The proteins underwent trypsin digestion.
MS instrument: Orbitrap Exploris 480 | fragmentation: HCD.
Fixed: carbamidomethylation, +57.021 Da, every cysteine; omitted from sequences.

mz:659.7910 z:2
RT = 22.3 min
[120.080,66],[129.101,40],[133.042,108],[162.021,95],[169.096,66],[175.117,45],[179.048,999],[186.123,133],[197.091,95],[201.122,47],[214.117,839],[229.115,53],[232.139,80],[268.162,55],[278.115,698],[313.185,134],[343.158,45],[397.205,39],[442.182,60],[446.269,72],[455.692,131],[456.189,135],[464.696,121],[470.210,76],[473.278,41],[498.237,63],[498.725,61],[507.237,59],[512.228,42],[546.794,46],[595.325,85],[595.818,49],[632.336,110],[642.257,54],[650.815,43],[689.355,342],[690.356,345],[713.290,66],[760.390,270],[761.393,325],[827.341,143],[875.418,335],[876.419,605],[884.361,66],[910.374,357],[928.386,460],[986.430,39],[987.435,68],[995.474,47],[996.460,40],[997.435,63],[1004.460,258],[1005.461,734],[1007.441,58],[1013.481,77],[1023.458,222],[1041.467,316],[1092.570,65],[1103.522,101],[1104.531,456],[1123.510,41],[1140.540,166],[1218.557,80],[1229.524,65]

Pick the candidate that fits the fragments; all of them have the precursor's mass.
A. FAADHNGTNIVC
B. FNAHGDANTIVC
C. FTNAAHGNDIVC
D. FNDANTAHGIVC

FNAHGDANTIVC, choice B. Ion types: b and y; matched: 7 for A, 11 for B, 6 for C and 6 for D.

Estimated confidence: very high
Fragment matches: 179.048 y1, 278.115 y2, 928.386 b9, 910.374 b9-H2O, 1041.467 b10, 1023.458 b10-H2O, 1140.540 b11, 827.341 b8, 456.189 b9-NH3++, 455.692 b9-H2O++, 464.696 b9++, 133.042 immonium C(cam), 1013.481 a10, 470.210 b4, 120.080 immonium F, 713.290 b7, 642.257 b6, 512.228 b10-H2O++, 1123.510 b11-NH3, 986.430 y9